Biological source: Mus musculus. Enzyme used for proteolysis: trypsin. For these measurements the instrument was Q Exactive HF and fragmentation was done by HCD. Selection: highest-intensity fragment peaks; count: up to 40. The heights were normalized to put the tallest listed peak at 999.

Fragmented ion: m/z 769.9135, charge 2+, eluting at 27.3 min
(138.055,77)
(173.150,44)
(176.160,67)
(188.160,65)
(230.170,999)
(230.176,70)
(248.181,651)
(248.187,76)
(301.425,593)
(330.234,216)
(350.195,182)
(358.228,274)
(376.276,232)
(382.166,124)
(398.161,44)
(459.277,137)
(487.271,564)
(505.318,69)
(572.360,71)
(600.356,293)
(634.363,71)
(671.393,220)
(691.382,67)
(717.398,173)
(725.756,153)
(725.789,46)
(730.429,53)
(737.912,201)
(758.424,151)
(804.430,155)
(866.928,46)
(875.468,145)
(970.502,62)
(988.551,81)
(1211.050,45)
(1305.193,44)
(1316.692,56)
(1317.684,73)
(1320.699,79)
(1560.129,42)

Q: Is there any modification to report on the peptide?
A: Yes, it has a TMT 6/10/11-plex tag on the N-terminus, oxidation on M6 and a TMT 6/10/11-plex tag on K9.

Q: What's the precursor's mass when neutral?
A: 1537.812 Da. Working: subtract the proton mass 1.00728 from the m/z, then multiply by 2.

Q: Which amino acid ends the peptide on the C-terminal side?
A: K, lysine.

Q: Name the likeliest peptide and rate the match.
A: (tmt)-QELASM(ox)EEK(tmt), very strong, 99%

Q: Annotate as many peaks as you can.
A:
m/z 230.170: cleaved tag
m/z 330.234: a1
m/z 358.228: b1
m/z 376.276: y1
m/z 459.277: a2
m/z 487.271: b2
m/z 505.318: y2
m/z 572.360: a3
m/z 600.356: b3
m/z 634.363: y3
m/z 671.393: b4
m/z 717.398: y4-CH4SO
m/z 730.429: a5
m/z 737.912: parent-CH4SO^2
m/z 758.424: b5
m/z 804.430: y5-CH4SO
m/z 875.468: y6-CH4SO
m/z 970.502: b7-CH4SO
m/z 988.551: y7-CH4SO

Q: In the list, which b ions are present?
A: b1, b2, b3, b4 and b5.

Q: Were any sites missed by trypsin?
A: None present.

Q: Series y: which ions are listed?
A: y1, y2 and y3.

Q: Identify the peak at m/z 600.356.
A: Identity of m/z 600.356: b3 - the first 3 residues (QEL), charge 1+.